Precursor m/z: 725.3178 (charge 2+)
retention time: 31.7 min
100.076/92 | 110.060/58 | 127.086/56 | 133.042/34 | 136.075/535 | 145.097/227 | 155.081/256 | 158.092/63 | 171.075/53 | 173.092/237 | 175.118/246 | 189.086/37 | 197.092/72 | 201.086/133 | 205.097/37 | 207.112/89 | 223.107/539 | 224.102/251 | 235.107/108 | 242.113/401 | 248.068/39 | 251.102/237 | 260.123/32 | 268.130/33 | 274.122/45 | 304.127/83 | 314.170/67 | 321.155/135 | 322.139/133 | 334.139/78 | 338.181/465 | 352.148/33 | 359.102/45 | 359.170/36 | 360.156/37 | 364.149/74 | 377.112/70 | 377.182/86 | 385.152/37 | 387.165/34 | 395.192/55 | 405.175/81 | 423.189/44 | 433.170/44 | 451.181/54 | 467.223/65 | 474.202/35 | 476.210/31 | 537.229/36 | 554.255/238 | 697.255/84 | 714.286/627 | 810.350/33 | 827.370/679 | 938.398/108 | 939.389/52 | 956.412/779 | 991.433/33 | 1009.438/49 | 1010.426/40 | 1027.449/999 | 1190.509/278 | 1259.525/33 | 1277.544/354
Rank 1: ATSYAELC[Carbamidomethyl]SEYR (99%)
Modified residues: carbamidomethylation on C8 | Elemental formula: C61H92N16O23S | Error: -2.2 ppm | Intensity explained: 91% | Cleavages seen: 10 of 11
What each peak is: imm C(cam) 133.042; imm Y 136.075; a2 145.097; b2-H2O 155.081; y1-NH3 158.092; int TS-H2O 171.075; b2 173.092; y1 175.118; int TS 189.086; int AE 201.086; int YA-CO 207.112; int SY-CO 223.107; int YA 235.107; b3-H2O 242.113; int C[Carbamidomethyl]S 248.068; int SY 251.102; b3 260.123; int LC[Carbamidomethyl] 274.122; int SYA-H2O 304.127; int AEL 314.170; y2-NH3 321.155; int SYA 322.139; int TSY-H2O 334.139; y2 338.181; int TSY 352.148; int C[Carbamidomethyl]SE-H2O 359.102; int YAE 364.149; int C[Carbamidomethyl]SE 377.112; a4 395.192; b4-H2O 405.175; b4 423.189; int SYAE 451.181; y3 467.223; int AELC[Carbamidomethyl] 474.202; b5-H2O 476.210; y4-NH3 537.229; y4 554.255; y5-NH3 697.255; y5 714.286; y6-NH3 810.350; y6 827.370; y7-H2O 938.398; y7-NH3 939.389; y7 956.412; y8-H2O 1009.438; y8-NH3 1010.426; y8 1027.449; y9 1190.509; y10-H2O 1259.525; y10 1277.544

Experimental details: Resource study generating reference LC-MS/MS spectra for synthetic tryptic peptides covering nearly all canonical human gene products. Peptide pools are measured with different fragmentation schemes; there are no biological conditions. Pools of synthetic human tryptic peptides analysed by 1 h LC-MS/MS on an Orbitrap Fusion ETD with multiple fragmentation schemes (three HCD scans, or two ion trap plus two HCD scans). Sample conditions: run type: standard. The fragmentation method was HCD. The sample consists of synthetic peptides.